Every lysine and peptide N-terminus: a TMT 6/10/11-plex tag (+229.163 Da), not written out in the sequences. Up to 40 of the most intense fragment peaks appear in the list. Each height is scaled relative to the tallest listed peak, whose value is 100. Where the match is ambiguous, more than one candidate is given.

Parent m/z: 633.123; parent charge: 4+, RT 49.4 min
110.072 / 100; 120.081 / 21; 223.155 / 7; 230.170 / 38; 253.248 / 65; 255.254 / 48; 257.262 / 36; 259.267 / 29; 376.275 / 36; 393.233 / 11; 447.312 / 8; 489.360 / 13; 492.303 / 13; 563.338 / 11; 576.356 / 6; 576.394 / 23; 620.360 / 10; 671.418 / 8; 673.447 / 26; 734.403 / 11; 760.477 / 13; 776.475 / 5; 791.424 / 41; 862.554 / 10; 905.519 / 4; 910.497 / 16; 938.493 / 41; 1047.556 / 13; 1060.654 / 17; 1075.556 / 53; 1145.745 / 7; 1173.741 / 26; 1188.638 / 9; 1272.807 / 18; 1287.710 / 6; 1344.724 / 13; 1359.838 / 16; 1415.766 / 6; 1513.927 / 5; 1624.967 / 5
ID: AGKFPTLVSHQESLEAK
Match confidence: 0.99
Calculated monoisotopic mass: 2528.4571 Da | Share of listed intensity explained: 38% | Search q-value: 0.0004 | Observed mass: 2528.463 Da | Residues the ladder does not order: A1-F4, P5-T6, H10-Q11, S13-L14
Explained peaks: 110.072 is imm. H, 120.081 is imm. F, 230.170 is whole tag, 376.275 is y1, 447.312 is y2, 576.356 is y3, 776.475 is y5, 862.554 is b4, 905.519 is y6, 1060.654 is b6, 1145.745 is a7, 1173.741 is b7, 1272.807 is b8, 1359.838 is b9, 1624.967 is b11
Probable second peptide in the scan: YVAGNGFHIVGAHTDSPSLK (4+), giving 489.360 is y2, 492.303 is b2, 563.338 is b3, 576.394 is y3, 620.360 is b4, 673.447 is y4, 734.403 is b5, 760.477 is y5, 791.424 is b6, 938.493 is b7, 1075.556 is b8, 1188.638 is b9, 1287.710 is b10, 1344.724 is b11, 1415.766 is b12

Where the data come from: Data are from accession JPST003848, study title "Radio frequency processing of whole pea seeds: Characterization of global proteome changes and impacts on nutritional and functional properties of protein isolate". The sample comes from Lathyrus oleraceus subsp. oleraceus. Enzymatic digestion was performed using trypsin. What were the spectra measured on? Q Exactive.